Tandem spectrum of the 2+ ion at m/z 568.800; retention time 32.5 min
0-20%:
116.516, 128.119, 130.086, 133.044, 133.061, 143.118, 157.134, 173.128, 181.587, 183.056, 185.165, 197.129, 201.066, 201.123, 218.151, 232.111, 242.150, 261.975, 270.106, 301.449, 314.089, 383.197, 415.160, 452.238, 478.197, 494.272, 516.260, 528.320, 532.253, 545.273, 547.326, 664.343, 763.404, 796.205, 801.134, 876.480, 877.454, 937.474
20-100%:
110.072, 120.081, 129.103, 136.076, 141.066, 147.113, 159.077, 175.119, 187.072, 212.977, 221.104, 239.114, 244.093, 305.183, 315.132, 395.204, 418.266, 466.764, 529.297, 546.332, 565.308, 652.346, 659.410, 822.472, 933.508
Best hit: ADQYLQLSAK
Conf.: 99%
Mods: none
Calculated monoisotopic mass: 1135.5873 Da
Backbone bonds with an ion: 8 of 9
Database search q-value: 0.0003
Protein match: Sucrase-isomaltase, intestinal (si, A0AC58HWA7)
Protein positions: 211-220
Neutral mass: 1135.585 Da
Cleavage: one end was not made by the enzyme
Marked peaks: 129.103 (y(1)-H2O) | 130.086 (y(1)-NH3) | 136.076 (Y immonium) | 147.113 (y(1)) | 159.077 (a(2)) | 187.072 (b(2)) | 201.123 (y(2)-NH3) | 218.151 (y(2)) | 242.150 (internal LQ) | 244.093 (internal DQ) | 305.183 (y(3)) | 315.132 (b(3)) | 418.266 (y(4)) | 466.764 (y(8)-H2O++) | 478.197 (b(4)) | 528.320 (y(5)-H2O) | 529.297 (y(5)-NH3) | 546.332 (y(5)) | 659.410 (y(6)) | 822.472 (y(7)) | 933.508 (y(8)-NH3)

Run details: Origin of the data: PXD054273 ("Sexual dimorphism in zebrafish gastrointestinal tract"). The analysed material came from Danio rerio. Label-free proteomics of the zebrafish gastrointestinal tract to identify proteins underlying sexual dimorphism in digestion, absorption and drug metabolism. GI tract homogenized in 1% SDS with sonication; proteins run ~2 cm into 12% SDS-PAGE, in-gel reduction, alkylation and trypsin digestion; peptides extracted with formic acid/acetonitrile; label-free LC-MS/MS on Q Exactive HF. Sample details: material: gastrointestinal tract. Cleaved with trypsin. Run on Q Exactive HF, fragmented with HCD.